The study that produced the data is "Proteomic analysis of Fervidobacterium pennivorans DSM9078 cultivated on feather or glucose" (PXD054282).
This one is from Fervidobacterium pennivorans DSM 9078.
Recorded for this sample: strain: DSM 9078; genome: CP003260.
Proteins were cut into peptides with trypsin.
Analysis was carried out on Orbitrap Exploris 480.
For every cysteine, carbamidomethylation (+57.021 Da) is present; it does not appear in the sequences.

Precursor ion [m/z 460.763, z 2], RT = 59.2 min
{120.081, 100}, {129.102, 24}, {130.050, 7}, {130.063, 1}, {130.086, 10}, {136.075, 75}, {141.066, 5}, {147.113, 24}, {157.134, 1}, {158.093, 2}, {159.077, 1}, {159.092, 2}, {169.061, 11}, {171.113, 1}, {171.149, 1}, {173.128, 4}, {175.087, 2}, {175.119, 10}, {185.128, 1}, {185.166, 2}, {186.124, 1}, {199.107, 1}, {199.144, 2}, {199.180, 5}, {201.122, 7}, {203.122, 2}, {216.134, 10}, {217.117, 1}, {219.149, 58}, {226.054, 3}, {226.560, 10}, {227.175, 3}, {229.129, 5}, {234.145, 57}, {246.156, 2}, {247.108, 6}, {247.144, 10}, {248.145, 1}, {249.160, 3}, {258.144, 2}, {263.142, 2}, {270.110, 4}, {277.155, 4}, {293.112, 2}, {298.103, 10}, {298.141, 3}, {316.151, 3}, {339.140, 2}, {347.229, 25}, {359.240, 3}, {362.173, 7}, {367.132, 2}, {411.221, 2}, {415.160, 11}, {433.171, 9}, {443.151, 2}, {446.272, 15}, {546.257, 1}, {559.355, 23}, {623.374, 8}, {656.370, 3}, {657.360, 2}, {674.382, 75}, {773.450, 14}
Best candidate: FVDLSIAR - 99%
PTMs: none
Backbone bonds with an ion: 7 of 7
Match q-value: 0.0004
Protein match: Oligoendopeptidase, pepF/M3 family (Ferpe_1906, H9UEL2)
Protein's organism: Fervidobacterium pennivorans
Measured neutral mass: 919.511 Da
Labelled peaks: 120.081 -> Imm-F, 674.382 -> y_6, 219.149 -> a_2, 559.355 -> y_5, 446.272 -> y_4, 773.450 -> y_7, 247.144 -> b_2, 175.119 -> y_1, 201.122 -> int LS, 362.173 -> b_3, 173.128 -> int LS-CO, 656.370 -> y_6-H2O, 316.151 -> int DLS, 298.141 -> int DLS-H2O, 359.240 -> y_3, 657.360 -> b_6-H2O, 246.156 -> y_2, 158.093 -> y_1-NH3, 157.134 -> int IA-CO, 185.128 -> int IA